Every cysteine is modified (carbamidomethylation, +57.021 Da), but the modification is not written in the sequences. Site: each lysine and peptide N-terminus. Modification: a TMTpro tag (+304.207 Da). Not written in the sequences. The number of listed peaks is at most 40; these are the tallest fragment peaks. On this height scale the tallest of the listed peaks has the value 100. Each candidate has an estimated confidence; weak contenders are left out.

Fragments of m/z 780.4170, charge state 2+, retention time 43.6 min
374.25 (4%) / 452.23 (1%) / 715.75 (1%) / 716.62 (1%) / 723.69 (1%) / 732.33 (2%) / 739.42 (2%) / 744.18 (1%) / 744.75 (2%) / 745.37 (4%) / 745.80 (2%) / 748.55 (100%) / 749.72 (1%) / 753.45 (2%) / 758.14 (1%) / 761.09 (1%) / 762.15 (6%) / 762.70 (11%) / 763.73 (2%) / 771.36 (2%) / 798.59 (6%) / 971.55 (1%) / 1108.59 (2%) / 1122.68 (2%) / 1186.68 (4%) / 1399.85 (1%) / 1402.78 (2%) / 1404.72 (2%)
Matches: {"M(+15.99)HAQAVIDAAGR": "probable"}
Mods: oxidation on M1; Chemical formula: C59[13C]7H111N19[15N]2O20S; Precursor error: -1.0 ppm; Share of listed intensity explained: 6%; Cleavages seen: 2 of 11; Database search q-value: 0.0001; Precursor neutral mass: 1558.819 Da; Order taken from the database: H2-D8, A9-R12
Identified fragments:
y4 374.25
y11 1108.59
b8 1186.68

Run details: The biological source of the sample is Streptomyces formicae. Proteolytic enzyme: trypsin. Peptides were fragmented with CID and the spectra were recorded on Orbitrap Eclipse. Fragment tolerance: 0.5 m/z.